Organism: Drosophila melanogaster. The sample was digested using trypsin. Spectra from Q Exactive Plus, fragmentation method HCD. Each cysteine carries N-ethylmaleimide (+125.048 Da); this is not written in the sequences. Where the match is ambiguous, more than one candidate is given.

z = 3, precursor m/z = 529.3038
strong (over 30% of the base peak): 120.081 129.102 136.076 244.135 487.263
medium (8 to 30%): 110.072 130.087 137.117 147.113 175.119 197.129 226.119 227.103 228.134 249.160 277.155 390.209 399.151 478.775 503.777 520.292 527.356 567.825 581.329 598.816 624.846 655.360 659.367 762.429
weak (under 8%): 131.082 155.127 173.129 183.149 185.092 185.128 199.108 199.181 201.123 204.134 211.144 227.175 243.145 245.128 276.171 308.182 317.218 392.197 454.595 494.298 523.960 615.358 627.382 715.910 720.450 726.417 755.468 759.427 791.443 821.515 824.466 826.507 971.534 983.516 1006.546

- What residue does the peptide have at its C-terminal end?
  Arginine (R).

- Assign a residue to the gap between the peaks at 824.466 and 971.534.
  The two peaks differ by 147.068; this matches phenylalanine (F), residue mass 147.068.

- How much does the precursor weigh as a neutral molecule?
  1584.890 Da. Working: subtract the proton mass 1.00728 from the m/z, then multiply by 3.

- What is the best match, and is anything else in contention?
  [-17.0265]-QLLNKPFFKPSGAR
Confidence: high

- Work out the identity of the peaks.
  120.08 (imm. F); 175.12 (y1); 197.13 (a2); 244.14 (y5++); 308.18 (y6++); 390.21 (y4); 392.20 (int PFF); 454.60 (y12+++); 487.26 (y5); 503.78 (y9++); 520.29 (int KPFF); 567.83 (y10++); 615.36 (y6); 624.85 (y11++); 762.43 (y7); 824.47 (b7); 971.53 (b8); 1006.55 (y9)